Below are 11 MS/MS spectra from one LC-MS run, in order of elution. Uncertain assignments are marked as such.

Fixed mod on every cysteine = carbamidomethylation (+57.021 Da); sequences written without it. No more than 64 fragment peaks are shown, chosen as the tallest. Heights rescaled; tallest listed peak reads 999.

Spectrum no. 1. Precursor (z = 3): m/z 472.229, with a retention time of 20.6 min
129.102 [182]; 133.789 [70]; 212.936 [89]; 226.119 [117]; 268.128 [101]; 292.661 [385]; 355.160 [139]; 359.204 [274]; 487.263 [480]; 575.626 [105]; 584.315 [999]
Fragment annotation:
| m/z | ion |
|---|---|
| 226.119 | PQ internal |
| 292.661 | y6++ |
| 355.160 | PQE internal |
| 359.204 | y3 |
| 487.263 | y5 |
| 584.315 | y6 |
Candidate: CTKPQESPGAPSR [90%]
Molecular formula: C57H95N19O21S; Intensity explained: 81%; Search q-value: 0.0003; From protein: Protein FAM162A (FAM162A, Q96A26); Taxon: Homo sapiens

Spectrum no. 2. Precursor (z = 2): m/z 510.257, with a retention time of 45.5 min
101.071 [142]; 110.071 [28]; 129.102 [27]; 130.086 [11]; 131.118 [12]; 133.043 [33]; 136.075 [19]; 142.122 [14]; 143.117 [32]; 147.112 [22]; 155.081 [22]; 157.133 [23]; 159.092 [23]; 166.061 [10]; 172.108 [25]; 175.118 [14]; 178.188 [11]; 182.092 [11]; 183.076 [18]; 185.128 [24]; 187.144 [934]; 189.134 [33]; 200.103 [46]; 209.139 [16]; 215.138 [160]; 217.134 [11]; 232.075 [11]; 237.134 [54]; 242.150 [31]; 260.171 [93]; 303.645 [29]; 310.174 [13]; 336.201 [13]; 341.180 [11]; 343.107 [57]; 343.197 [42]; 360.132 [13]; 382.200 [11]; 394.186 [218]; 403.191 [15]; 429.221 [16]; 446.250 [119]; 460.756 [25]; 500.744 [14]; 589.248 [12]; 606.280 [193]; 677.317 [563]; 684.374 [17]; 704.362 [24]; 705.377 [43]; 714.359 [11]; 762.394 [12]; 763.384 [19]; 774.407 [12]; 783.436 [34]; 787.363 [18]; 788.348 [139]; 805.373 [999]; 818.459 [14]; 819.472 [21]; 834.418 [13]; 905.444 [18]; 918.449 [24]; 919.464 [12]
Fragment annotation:
| m/z | ion |
|---|---|
| 101.071 | Q immonium |
| 133.043 | C(cam) immonium |
| 159.092 | W immonium |
| 172.108 | y1-NH3 |
| 187.144 | a2 |
| 189.134 | y1 |
| 200.103 | QA internal |
| 215.138 | b2 |
| 232.075 | AC internal |
| 242.150 | LQ internal |
| 260.171 | y2 |
| 303.645 | y4++ |
| 343.197 | b3 |
| 360.132 | QAC internal |
| 403.191 | y6++ |
| 429.221 | y3-NH3 |
| 446.250 | y3 |
| 589.248 | y4-NH3 |
| 606.280 | y4 |
| 677.317 | y5 |
| 788.348 | y6-NH3 |
| 805.373 | y6 |
Candidate: TLQACWAR[+14.0157] [90%]
Molecular formula: C44H70N14O12S; Intensity explained: 78%; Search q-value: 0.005; From protein: Retinol dehydrogenase 5 (RDH5, Q92781); Taxon: Homo sapiens

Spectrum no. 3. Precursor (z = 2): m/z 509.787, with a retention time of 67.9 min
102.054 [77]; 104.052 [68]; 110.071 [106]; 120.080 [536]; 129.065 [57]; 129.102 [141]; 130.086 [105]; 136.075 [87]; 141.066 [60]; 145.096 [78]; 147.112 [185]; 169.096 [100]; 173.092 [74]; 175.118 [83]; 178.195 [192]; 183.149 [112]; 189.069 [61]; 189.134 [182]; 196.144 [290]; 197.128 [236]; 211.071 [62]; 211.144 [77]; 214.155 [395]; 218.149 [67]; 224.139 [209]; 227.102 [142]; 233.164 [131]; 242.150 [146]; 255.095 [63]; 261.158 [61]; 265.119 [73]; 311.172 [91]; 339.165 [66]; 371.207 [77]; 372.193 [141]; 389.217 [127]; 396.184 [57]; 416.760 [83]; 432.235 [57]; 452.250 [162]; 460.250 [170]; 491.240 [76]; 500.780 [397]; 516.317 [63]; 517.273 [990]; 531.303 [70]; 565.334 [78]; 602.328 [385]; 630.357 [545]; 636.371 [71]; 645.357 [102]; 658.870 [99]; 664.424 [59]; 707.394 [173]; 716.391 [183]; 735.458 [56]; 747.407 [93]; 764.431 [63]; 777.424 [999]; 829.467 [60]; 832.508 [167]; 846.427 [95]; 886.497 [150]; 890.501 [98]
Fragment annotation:
| m/z | ion |
|---|---|
| 120.080 | F immonium |
| 189.134 | y1 |
| 214.155 | a2 |
| 224.139 | b2-H2O |
| 233.164 | LF-CO internal |
| 242.150 | b2 |
| 261.158 | LF internal |
| 371.207 | b3-H2O |
| 372.193 | b3-NH3 |
| 389.217 | b3 |
| 460.250 | y4 |
| 500.780 | precursor-H2O++ |
| 517.273 | y5 |
| 630.357 | y6 |
| 777.424 | y7 |
| 890.501 | y8 |
Candidate: QLFLGGVDR[+14.0157] [70%]; else QLFLGGVD[+14.0157]R [20%]
The doubt is over which residue is modified.
From protein: ADP/ATP translocase 1 (SLC25A4, P12235); Taxon: Homo sapiens

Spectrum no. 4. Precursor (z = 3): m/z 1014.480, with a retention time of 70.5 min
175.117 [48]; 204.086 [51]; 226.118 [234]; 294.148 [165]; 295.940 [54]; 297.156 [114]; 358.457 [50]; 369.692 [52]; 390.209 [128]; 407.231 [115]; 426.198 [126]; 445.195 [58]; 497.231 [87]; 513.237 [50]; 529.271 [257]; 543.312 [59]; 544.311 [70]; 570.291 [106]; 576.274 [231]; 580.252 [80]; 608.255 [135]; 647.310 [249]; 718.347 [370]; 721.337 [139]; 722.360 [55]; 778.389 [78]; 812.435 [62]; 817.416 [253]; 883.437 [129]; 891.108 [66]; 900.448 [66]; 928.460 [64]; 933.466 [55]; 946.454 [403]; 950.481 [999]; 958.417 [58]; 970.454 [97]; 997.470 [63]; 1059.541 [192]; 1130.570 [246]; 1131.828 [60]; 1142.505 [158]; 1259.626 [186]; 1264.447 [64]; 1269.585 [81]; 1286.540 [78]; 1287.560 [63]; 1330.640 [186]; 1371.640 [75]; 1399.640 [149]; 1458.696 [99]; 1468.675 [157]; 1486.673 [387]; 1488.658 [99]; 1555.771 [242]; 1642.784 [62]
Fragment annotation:
| m/z | ion |
|---|---|
| 175.117 | y1 |
| 226.118 | PQ internal |
| 297.156 | PQA internal |
| 390.209 | y4 |
| 426.198 | PQAE internal |
| 497.231 | PQAEA internal |
| 529.271 | b5 |
| 576.274 | y6 |
| 647.310 | y7 |
| 718.347 | y8 |
| 721.337 | y15-NH3++ |
| 778.389 | y16++ |
| 817.416 | y9 |
| 883.437 | b8 |
| 928.460 | y10-H2O |
| 946.454 | y10 |
| 950.481 | y20++ |
| 970.454 | b9 |
| 1059.541 | y11 |
| 1130.570 | y12 |
| 1142.505 | b11 |
| 1259.626 | y13 |
| 1286.540 | b13 |
| 1330.640 | y14 |
| 1371.640 | a14 |
| 1399.640 | b14 |
| 1458.696 | y15 |
| 1468.675 | b15-H2O |
| 1486.673 | b15 |
| 1555.771 | y16 |
| 1642.784 | y17 |
Candidate: RVSGEPQQ[+0.9840]SGDGSLSPQAEAIEVAAGESAGR [50%]; else RVSGEPQ[+0.9840]QSGDGSLSPQAEAIEVAAGESAGR [45%]
The doubt is over which residue is modified.
From protein: Chloride intracellular channel protein 6 (CLIC6, Q96NY7); Taxon: Homo sapiens

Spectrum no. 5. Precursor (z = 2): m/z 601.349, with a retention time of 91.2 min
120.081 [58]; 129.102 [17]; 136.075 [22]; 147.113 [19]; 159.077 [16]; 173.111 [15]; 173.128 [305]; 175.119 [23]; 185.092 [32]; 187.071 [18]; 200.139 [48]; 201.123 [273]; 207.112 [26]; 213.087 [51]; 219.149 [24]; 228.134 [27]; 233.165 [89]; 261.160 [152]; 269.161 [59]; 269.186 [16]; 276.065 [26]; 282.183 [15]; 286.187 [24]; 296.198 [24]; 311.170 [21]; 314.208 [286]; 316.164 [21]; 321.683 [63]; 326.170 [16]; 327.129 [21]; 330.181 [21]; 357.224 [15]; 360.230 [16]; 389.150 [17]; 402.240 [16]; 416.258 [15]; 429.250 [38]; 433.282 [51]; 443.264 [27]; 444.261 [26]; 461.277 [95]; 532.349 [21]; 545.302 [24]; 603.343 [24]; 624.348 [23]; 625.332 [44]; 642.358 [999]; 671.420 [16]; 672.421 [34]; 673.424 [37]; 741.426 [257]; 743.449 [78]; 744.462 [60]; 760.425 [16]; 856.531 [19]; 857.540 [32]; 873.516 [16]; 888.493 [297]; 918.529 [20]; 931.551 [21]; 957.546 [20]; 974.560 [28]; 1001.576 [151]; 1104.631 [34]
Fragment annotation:
| m/z | ion |
|---|---|
| 120.081 | F immonium |
| 159.077 | SA internal |
| 173.128 | a2 |
| 201.123 | b2 |
| 233.165 | LF-CO internal |
| 261.160 | LF internal |
| 269.161 | y2-NH3 |
| 286.187 | y2 |
| 296.198 | b3-H2O |
| 314.208 | b3 |
| 321.683 | y6++ |
| 357.224 | y3 |
| 360.230 | LFV internal |
| 433.282 | a4 |
| 443.264 | b4-H2O |
| 444.261 | y4 |
| 461.277 | b4 |
| 545.302 | y5 |
| 624.348 | y6-H2O |
| 625.332 | y6-NH3 |
| 642.358 | y6 |
| 741.426 | y7 |
| 888.493 | y8 |
| 1001.576 | y9 |
Candidate: SILFVPTSAPR[+14.0157] [70%]

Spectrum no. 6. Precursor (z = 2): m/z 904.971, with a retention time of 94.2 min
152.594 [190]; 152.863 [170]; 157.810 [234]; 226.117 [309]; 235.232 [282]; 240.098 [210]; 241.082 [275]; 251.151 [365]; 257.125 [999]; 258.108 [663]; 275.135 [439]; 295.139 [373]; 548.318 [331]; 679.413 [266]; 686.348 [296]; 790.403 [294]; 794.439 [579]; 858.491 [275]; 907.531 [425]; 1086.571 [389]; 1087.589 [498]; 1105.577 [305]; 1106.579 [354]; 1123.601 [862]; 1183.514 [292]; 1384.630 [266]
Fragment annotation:
| m/z | ion |
|---|---|
| 226.117 | PQ internal |
| 251.151 | b2 |
| 257.125 | y2-H2O |
| 258.108 | y2-NH3 |
| 275.135 | y2 |
| 548.318 | b5-H2O |
| 679.413 | b6 |
| 686.348 | y6 |
| 794.439 | b7 |
| 907.531 | b8 |
| 1105.577 | b10-H2O |
| 1106.579 | b10-H2O iso1 |
| 1123.601 | b10 |
Candidate: LHTTLLDITDPQSVQQ [90%]
Molecular formula: C78H129N21O28; Intensity explained: 62%; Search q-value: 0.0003; From protein: Retinol dehydrogenase 5 (RDH5, Q92781); Taxon: Homo sapiens

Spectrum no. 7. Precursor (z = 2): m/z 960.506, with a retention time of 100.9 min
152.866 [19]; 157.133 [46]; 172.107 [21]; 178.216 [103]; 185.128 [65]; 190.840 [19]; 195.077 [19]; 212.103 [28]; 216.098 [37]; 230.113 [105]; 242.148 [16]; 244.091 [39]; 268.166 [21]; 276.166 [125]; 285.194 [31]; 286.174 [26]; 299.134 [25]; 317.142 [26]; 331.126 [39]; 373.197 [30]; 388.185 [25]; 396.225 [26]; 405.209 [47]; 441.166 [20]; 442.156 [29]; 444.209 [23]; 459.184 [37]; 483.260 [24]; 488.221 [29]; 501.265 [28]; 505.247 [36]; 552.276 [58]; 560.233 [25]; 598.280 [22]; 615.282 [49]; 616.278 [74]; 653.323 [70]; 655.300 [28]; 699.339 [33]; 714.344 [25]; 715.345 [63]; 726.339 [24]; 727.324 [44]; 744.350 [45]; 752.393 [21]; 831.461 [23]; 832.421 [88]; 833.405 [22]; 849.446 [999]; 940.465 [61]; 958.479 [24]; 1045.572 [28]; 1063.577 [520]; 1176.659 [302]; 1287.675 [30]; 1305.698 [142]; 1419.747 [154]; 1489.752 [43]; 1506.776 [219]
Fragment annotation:
| m/z | ion |
|---|---|
| 157.133 | a2 |
| 172.107 | y1-NH3 |
| 185.128 | b2 |
| 212.103 | TQ-H2O internal |
| 216.098 | QS internal |
| 230.113 | TQ internal |
| 244.091 | NE internal |
| 268.166 | b3-H2O |
| 276.166 | y2 |
| 286.174 | b3 |
| 299.134 | TQS-H2O internal |
| 317.142 | TQS internal |
| 331.126 | SNE internal |
| 388.185 | y3-NH3 |
| 396.225 | b4-H2O |
| 405.209 | y3 |
| 444.209 | SNEI internal |
| 459.184 | QSNE internal |
| 483.260 | b5-H2O |
| 501.265 | b5 |
| 552.276 | y4 |
| 598.280 | b6-NH3 |
| 653.323 | y5 |
| 726.339 | b7-H2O |
| 727.324 | b7-NH3 |
| 744.350 | b7 |
| 752.393 | y6 |
| 832.421 | y7-NH3 |
| 849.446 | y7 |
| 940.465 | b9-H2O |
| 958.479 | b9 |
| 1045.572 | y9-H2O |
| 1063.577 | y9 |
| 1176.659 | y10 |
| 1305.698 | y11 |
| 1419.747 | y12 |
| 1489.752 | y13-NH3 |
| 1506.776 | y13 |
Candidate: LATQSNEITIPVTFESR[+14.0157] [85%]
Molecular formula: C84H138N22O29; Intensity explained: 84%; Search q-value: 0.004; From protein: Heat shock protein beta-1 (HSPB1, P04792); Taxon: Homo sapiens

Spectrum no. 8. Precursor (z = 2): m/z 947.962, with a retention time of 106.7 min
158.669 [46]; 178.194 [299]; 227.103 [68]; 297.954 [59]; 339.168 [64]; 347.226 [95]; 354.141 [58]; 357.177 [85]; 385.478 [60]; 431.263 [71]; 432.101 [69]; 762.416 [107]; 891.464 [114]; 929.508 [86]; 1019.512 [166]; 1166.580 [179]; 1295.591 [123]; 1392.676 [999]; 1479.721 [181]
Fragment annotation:
| m/z | ion |
|---|---|
| 227.103 | PE internal |
| 431.263 | y3 |
| 762.416 | y6 |
| 891.464 | y7 |
| 1019.512 | y8 |
| 1166.580 | y9 |
| 1392.676 | y11 |
| 1479.721 | y12 |
Candidate: LSNTSPEFQEMSLLE[+14.0157]R [30%]; else LSNTSPEFQEMSLLER[+14.0157] [10%]
The doubt is over which residue is modified.

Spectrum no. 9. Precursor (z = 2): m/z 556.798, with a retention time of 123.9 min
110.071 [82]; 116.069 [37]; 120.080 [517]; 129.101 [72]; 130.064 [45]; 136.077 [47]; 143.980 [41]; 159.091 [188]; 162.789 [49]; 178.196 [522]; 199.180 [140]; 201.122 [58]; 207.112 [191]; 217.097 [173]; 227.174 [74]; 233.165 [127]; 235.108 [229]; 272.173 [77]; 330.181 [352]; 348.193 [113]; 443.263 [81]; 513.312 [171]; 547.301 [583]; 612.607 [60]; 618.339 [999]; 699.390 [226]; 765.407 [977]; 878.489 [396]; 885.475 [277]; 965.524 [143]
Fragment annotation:
| m/z | ion |
|---|---|
| 120.080 | F immonium |
| 201.122 | SL internal |
| 207.112 | a2 |
| 217.097 | b2-H2O |
| 235.108 | b2 |
| 330.181 | b3-H2O |
| 348.193 | b3 |
| 547.301 | y5 |
| 618.339 | y6 |
| 765.407 | y7 |
| 878.489 | y8 |
| 965.524 | y9 |
Candidate: FSLFAGGMLR[+14.0157] [80%]

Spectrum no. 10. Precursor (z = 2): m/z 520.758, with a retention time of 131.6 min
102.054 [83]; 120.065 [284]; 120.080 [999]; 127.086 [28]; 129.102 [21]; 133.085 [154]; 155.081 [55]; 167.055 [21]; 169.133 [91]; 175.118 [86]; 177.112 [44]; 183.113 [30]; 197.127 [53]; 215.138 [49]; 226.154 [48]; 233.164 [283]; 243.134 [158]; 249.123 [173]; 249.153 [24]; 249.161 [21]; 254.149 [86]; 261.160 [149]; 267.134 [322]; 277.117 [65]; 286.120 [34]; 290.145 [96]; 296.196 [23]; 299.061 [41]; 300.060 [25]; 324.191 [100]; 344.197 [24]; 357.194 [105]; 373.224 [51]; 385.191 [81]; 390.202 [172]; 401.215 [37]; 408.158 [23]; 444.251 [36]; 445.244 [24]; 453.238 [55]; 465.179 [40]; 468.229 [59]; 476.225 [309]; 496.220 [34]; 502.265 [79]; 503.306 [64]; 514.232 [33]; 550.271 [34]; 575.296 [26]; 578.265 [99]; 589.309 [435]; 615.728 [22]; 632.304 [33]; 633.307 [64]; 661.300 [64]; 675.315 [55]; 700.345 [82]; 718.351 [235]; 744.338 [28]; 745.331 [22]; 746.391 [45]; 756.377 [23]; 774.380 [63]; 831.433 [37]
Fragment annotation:
| m/z | ion |
|---|---|
| 102.054 | y1-H2O |
| 120.065 | y1 |
| 120.080 | F immonium |
| 127.086 | GP-CO internal |
| 155.081 | GP internal |
| 169.133 | PV-CO internal |
| 197.127 | PV internal |
| 233.164 | a2 |
| 249.123 | y2-H2O |
| 254.149 | GPV internal |
| 261.160 | b2 |
| 267.134 | y2 |
| 277.117 | FE internal |
| 286.120 | MGP internal |
| 344.197 | PVF internal |
| 385.191 | MGPV internal |
| 390.202 | b3 |
| 401.215 | GPVF internal |
| 408.158 | FEM internal |
| 445.244 | y4-H2O |
| 465.179 | FEMG internal |
| 502.265 | y5-H2O |
| 550.271 | a5 |
| 578.265 | b5 |
| 633.307 | y6-H2O |
| 675.315 | b6 |
| 746.391 | a7 |
| 756.377 | b7-H2O |
| 774.380 | b7 |
Candidate: IFEMGPVFT [99%]
Molecular formula: C50H73N9O13S; Intensity explained: 57%; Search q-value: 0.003; From protein: Cytochrome c oxidase subunit 2 (MT-CO2, P00403); Taxon: Homo sapiens

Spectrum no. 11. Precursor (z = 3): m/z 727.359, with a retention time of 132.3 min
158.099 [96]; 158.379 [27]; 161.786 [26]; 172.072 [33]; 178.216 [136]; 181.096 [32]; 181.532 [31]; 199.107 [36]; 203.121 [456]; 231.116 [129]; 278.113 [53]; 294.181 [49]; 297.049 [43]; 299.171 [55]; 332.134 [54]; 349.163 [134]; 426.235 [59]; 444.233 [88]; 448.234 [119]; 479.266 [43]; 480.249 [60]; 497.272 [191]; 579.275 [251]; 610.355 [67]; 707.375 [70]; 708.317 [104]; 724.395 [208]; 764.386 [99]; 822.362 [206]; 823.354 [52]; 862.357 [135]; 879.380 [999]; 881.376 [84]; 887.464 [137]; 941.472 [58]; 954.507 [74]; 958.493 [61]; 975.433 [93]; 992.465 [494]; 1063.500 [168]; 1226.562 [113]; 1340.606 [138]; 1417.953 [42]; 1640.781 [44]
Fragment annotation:
| m/z | ion |
|---|---|
| 172.072 | GN internal |
| 181.096 | PT-H2O internal |
| 199.107 | PT internal |
| 203.121 | a2 |
| 231.116 | b2 |
| 278.113 | NY internal |
| 299.171 | INA internal |
| 332.134 | y2-NH3 |
| 349.163 | y2 |
| 426.235 | PTIN internal |
| 448.234 | y3 |
| 497.272 | PTINA internal |
| 579.275 | y4 |
| 610.355 | PTINAI internal |
| 708.317 | y5 |
| 822.362 | y6 |
| 862.357 | y7-NH3 |
| 879.380 | y7 |
| 954.507 | b9 |
| 975.433 | y8-NH3 |
| 992.465 | y8 |
| 1063.500 | y9 |
| 1226.562 | y10 |
| 1340.606 | y11 |
Candidate: MVPTINAINYALGNEMVCR[+14.0157] [90%]
Molecular formula: C93H154N26O28S3; Intensity explained: 74%; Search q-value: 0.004; From protein: RPE-retinal G protein-coupled receptor (RGR, P47804); Taxon: Homo sapiens

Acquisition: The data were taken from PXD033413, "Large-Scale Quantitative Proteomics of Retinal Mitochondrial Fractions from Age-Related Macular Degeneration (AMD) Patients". The material is from Homo sapiens. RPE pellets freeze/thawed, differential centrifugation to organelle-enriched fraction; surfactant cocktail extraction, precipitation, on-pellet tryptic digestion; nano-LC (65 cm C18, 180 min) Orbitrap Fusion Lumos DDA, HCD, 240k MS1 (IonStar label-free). Protein digestion was performed with trypsin. Measurements were performed with Orbitrap Fusion Lumos as the instrument.